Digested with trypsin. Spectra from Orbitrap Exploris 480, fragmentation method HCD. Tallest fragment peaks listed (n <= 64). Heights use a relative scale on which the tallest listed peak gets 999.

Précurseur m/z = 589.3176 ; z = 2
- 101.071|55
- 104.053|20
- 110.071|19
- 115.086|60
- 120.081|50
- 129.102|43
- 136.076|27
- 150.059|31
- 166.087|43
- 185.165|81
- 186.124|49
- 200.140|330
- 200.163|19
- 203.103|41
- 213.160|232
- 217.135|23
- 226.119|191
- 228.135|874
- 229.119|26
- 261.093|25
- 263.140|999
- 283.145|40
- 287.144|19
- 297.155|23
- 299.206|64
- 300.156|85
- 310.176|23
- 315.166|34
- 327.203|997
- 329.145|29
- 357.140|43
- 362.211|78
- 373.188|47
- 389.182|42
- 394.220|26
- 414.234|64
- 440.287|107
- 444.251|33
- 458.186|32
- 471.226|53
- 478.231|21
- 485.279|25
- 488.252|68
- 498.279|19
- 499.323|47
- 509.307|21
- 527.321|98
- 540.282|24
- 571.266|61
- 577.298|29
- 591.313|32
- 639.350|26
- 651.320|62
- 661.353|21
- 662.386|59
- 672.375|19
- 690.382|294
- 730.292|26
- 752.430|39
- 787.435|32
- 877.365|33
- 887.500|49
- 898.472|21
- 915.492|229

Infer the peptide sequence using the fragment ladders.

The neutral mass of the precursor (m/z 589.3176, 2+) is 1176.621 Da.

The y ladder begins at 19.018 (water plus a proton) and is read from the C-terminus:
y1 166.087: +147.069 = F
y2 263.140: +97.053 = P
y4 488.252: +225.112 = a gap that fits P + Q (order open)
y5 651.320: +163.068 = Y
Whole peptide (MH+) minus the last y ion: 526.31 = unidentified residues

Series: b; read from: N-terminus; start: a proton (1.007):
b2 186.124: +185.117 = a gap that fits G + K (order open)
b3 315.166: +129.042 = E
b4 414.234: +99.068 = V
b5 527.321: +113.087 = L/I
b6 690.382: +163.061 = Y
b7 787.435: +97.053 = P
b8 915.492: +128.057 = Q
From the last b ion up to MH+ less water: 244.13 = a gap that fits F + P, or L/I + M (order open)

These singly charged ions give only part of the sequence: <185.117>EVLYPQPF. Any L could be I.

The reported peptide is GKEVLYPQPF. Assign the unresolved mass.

185.117: GK, 185.116 by calculation
Total: 1176.618 Da calculated, 1176.621 Da from the precursor.

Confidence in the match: confident, 99%
Matched peaks:
101.071 → imm(Q)
120.081 → imm(F)
136.076 → imm(Y)
166.087 → y1+
186.124 → b2+
263.140 → y2+
297.155 → b3-H2O+
315.166 → b3+
373.188 → y3-H2O+
389.182 → int. YPQ
394.220 → b7++
414.234 → b4+
471.226 → y4-NH3+
488.252 → y4+
499.323 → a5+
509.307 → b5-H2O+
527.321 → b5+
651.320 → y5+
662.386 → a6+
672.375 → b6-H2O+
690.382 → b6+
787.435 → b7+
887.500 → a8+
898.472 → b8-NH3+
915.492 → b8+